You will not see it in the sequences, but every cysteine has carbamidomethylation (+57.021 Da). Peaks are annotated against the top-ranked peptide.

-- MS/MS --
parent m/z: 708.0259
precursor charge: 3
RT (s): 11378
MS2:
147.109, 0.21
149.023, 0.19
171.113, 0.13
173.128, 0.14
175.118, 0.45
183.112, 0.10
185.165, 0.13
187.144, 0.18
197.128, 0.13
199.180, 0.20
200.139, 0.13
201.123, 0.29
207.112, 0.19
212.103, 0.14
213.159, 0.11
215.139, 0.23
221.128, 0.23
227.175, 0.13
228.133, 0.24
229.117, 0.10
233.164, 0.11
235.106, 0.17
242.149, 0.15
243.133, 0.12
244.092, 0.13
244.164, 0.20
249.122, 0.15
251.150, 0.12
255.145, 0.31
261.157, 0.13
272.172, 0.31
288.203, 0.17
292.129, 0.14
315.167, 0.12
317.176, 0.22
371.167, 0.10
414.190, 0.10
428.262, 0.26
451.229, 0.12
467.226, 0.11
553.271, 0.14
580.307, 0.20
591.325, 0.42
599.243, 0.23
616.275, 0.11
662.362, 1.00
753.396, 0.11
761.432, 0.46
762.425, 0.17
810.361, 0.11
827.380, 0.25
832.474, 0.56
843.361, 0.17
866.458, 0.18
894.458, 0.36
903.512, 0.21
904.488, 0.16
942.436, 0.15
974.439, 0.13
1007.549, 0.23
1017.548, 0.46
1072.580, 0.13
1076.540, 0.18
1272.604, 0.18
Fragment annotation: 175.118 [y_1 +R], 272.172 [y_2 +P], 428.262 [y_4 +GV], 591.325 [y_5 +Y], 662.362 [y_6 +A], 761.432 [y_7 +V], 832.474 [y_8 +A], 903.512 [y_9 +A], 1017.548 [y_10 +N], 616.275 [b_5], 255.145 [y_2-NH3], 827.380 [b_7-H2O], 974.439 [b_8-H2O], 1272.604 [b_11-H2O], 171.113 [internal-AV], 197.128 [internal-VP], 200.139 [internal-NI-CO], 207.112 [internal-AY-CO], 221.128 [internal-TF-CO], 228.133 [internal-NI], 235.106 [internal-AY], 242.149 [internal-IQ], 244.092 [internal-EN], 249.122 [internal-TF], 292.129 [internal-AYG]
Interpretation: QMENIQTFLNAAVAYGVPR (confidence 90%)
Chemical formula: C94H148N26O28S
Share of listed intensity explained: 52%
Bonds covered: 10 of 18
Protein: Calponin (G4LUS0)
Position in protein: 95-113
Taxon: Schistosoma mansoni
Neutral mass: 2121.056 Da

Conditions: Taxonomy: Schistosoma mansoni. Sample details: material: male head; time: adult, 45 days after mouse infection; sex: male. The proteins were cleaved with trypsin.